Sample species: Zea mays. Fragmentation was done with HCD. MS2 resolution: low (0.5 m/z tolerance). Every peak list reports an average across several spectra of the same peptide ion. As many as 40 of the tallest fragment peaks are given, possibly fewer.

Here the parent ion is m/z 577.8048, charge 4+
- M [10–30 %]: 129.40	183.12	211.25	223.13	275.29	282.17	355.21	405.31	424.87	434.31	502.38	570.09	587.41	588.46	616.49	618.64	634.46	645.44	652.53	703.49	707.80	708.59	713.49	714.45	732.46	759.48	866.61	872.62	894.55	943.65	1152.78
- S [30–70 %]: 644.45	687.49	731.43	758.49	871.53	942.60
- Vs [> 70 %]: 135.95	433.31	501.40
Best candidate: RLYPGGSYFDPLALAADPEKK (99%)
Formula: C107H162N26O31
Share of listed intensity explained: 79%
Residues the ladder does not order: R1-L2, P4-G5, P11-L12, P18-E19
Labelled peaks:
y2+: 275.29
y4+: 501.40
y5+: 616.49
y6+: 687.49
y7+: 758.49
y8+: 871.53
y9+: 942.60
y11+: 1152.78
y12++: 634.46
y13++: 707.80
b2++: 135.95
b3+: 433.31
b5+: 587.41
b6+: 644.45
b7+: 731.43
b8+: 894.55
b7-H2O+: 713.49
b10-H2O++: 570.09
a3+: 405.31
a7+: 703.49
b3+ iso1: 434.31
y4+ iso1: 502.38
b6+ iso1: 645.44
b7+ iso1: 732.46
y7+ iso1: 759.48
y8+ iso1: 872.62
y9+ iso1: 943.65